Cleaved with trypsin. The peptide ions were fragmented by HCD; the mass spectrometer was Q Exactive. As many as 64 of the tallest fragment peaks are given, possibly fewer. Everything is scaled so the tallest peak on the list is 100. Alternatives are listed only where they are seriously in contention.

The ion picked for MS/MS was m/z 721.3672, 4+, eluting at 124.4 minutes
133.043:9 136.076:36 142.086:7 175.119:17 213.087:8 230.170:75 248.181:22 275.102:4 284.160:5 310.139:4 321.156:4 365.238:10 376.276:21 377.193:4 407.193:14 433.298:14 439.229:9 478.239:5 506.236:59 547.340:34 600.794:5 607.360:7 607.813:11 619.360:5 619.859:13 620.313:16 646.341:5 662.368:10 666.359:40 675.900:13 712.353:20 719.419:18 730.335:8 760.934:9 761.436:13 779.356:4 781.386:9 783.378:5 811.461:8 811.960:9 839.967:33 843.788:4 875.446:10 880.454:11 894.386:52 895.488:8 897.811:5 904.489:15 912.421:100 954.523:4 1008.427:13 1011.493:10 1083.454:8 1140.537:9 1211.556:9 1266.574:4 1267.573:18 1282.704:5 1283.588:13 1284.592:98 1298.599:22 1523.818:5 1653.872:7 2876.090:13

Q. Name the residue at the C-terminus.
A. R (arginine).

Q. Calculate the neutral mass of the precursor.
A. 2881.440 Da, found by subtracting 1.00728 from the m/z and multiplying the difference by 4.

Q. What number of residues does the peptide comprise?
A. 23 residues in total.

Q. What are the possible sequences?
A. {"[Acetyl]-SYGRPPPDVEGM[Oxidation]TSLK[TMT6plex]VDNLTYR": "99%"}

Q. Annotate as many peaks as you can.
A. [(136.076, "imm(Y)"), (175.119, "y1"), (230.170, "cleaved tag"), (275.102, "b2-H2O"), (310.139, "internal PPD"), (321.156, "y2-NH3"), (377.193, "internal YGR"), (407.193, "internal PPPD"), (439.229, "y3"), (478.239, "a4"), (506.236, "b4"), (619.360, "y8²⁺"), (666.359, "y5"), (675.900, "y9²⁺"), (719.419, "y10²⁺"), (760.934, "y11-H2O²⁺"), (761.436, "y11-NH3²⁺"), (781.386, "y6"), (880.454, "y7"), (912.421, "b8"), (1011.493, "b9"), (1140.537, "b10")]

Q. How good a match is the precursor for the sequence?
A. theoretical_mz=721.3694; error=-3.0 ppm.

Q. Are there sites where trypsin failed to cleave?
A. Missed sites: 1, after K16.

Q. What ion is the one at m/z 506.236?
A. Identity of m/z 506.236: b4 - the first 4 residues (SYGR), charge 1+.

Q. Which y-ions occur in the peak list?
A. y1, y3, y5, y6, y7, y8, y9 and y10.